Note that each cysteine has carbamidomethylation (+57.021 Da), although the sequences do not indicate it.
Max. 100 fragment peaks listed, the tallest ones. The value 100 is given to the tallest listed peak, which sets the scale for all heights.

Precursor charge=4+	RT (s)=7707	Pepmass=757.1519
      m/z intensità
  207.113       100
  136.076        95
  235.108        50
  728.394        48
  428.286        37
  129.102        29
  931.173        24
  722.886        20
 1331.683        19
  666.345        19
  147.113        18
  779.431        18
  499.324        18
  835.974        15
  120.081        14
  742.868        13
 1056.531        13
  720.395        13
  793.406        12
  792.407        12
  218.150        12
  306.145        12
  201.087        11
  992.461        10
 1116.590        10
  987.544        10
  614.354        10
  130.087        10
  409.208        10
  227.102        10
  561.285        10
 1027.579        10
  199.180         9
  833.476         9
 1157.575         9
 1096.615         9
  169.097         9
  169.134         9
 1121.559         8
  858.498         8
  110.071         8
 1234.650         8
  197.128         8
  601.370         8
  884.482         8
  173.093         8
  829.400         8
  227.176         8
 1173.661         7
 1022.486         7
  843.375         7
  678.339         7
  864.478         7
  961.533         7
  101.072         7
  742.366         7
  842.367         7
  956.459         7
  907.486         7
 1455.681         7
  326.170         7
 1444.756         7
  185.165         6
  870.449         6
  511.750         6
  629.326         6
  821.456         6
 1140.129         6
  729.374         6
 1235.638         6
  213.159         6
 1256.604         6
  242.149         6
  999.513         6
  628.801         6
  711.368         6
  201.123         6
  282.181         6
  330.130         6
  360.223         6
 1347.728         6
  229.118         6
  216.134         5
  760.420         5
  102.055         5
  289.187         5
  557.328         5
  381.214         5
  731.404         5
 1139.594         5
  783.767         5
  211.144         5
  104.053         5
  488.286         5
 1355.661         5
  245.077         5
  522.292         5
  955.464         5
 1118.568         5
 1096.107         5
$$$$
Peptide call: AYAEELASHGLNVILISQEEEKLQAAAK (confidence 99%)
Modified residues: none; Calculated monoisotopic mass: 3024.5768 Da; Precursor error: +0.6 ppm; Explained intensity: 57%; Backbone bonds with an ion: 21 of 27; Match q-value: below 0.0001; Source protein: Inactive hydroxysteroid dehydrogenase-like protein 1 (Hsdl1, Q8BTX9); Protein positions: 82-109; Protein's organism: Mus musculus; Observed mass: 3024.578 Da
Ion assignments: immonium Q = 101.072 | immonium E = 102.055 | immonium H = 110.071 | y1-H2O = 129.102 | y1-NH3 = 130.087 | immonium Y = 136.076 | y1 = 147.113 | int(AE-CO) = 173.093 | int(VI-CO) = 185.165 | int(IL-CO) = 199.180 | int(AE) = 201.087 | y2-NH3 = 201.123 | a2 = 207.113 | int(VI) = 213.159 | y2 = 218.150 | int(IL) = 227.176 | b2 = 235.108 | int(LQ) = 242.149 | y3 = 289.187 | b3 = 306.145 | int(AEE) = 330.130 | y4 = 360.223 | y5 = 488.286 | y6 = 601.370 | b12 2+ = 628.801 | y12 2+ = 666.345 | b13 2+ = 678.339 | y13 2+ = 722.886 | y14 2+ = 779.431 | y22 3+ = 783.767 | y23 3+ = 821.456 | y15 2+ = 835.974 | y8 = 858.498 | y24 3+ = 864.478 | y25 3+ = 907.486 | y26 3+ = 931.173 | y9 = 987.544 | y19 2+ = 1027.579 | y20 2+ = 1096.107 | y20 2+ iso1 = 1096.615 | y10 = 1116.590 | b12 = 1256.604 | y12 = 1331.683 | b13 = 1355.661 | y13 = 1444.756
Looks chimeric with: SKIVEYLQSYDEITAMTGDGVNDAPALK/4 at m/z 757.88, with b2 = 216.134 | b4 = 428.286 | y5 = 499.324 | b5 = 557.328 | y6 = 614.354 | b6 = 720.395 | y7 = 728.394 | b7 = 833.476 | y9 = 884.482 | b8 = 961.533 | y10 = 999.513 | y11 = 1056.531 | y12 = 1157.575

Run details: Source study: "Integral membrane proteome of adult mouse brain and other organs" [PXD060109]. organism=Mus musculus. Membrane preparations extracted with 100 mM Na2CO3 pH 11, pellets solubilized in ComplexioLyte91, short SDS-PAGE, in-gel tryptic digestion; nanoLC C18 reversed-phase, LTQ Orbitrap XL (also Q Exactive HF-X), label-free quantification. Sample conditions: genotype: wild type; material: skeletal muscle; extract: integral membrane fraction (carbonate-extracted); time: adult. The enzyme used for digestion was trypsin.